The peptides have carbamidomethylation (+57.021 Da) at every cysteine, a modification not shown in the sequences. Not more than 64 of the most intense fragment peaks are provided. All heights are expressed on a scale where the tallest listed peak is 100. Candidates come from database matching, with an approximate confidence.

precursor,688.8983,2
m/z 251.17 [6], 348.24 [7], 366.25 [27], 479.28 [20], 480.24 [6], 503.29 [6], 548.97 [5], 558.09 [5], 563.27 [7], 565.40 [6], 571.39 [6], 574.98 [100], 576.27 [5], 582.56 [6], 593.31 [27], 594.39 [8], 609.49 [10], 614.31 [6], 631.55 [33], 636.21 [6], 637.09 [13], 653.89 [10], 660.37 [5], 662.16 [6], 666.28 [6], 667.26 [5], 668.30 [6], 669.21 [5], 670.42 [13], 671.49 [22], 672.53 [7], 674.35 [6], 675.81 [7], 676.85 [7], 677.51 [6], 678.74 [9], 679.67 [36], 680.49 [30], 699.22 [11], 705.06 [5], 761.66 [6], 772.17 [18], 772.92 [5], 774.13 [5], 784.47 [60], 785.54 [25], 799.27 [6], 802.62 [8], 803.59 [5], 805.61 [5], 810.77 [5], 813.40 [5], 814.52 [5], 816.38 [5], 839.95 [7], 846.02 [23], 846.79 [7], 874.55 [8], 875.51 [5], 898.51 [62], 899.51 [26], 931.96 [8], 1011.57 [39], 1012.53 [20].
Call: DLHLNPAILTAAK
Match confidence: secure
Modified residues: none
Formula: C62H105N17O18
Monoisotopic mass: 1375.7823 Da
Backbone bonds with an ion: 6 of 12
Neutral mass: 1375.782 Da
Stretches of unproven order: P6-I8, L9-K13
Peak assignments: 348.24: b3-H2O, 366.25: b3, 479.28: b4, 480.24: b4+i, 503.29: y5, 565.40: a5, 574.98: y11^2, 576.27: b5-NH3, 593.31: b5, 594.39: b5+i, 631.55: y12^2, 670.42: y7-NH3, 679.67: parent-H2O^2, 784.47: y8, 785.54: y8+i, 874.55: b8, 875.51: b8+i, 898.51: y9, 899.51: y9+i, 1011.57: y10, 1012.53: y10+i

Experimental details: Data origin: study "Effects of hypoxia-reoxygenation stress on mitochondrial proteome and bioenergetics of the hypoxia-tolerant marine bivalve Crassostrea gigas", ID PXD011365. The sample derives from Magallana gigas. The study asks how hypoxia-reoxygenation stress changes mitochondrial function and the mitochondrial proteome and phosphoproteome of the hypoxia-tolerant Pacific oyster. Gill mitochondria from oysters exposed to normoxia (control), 24 h hypoxia, or hypoxia followed by 1 h reoxygenation were analysed. Total mitochondrial proteome (n=3 per condition) and phosphoprotein-enriched fractions (n=5 per condition) were measured. Conditions of this sample: material: gill mitochondria; extract: phosphoprotein-enriched mitochondrial proteins. The sample was digested using trypsin. Low-resolution MS/MS; allow 0.5 m/z on fragment masses.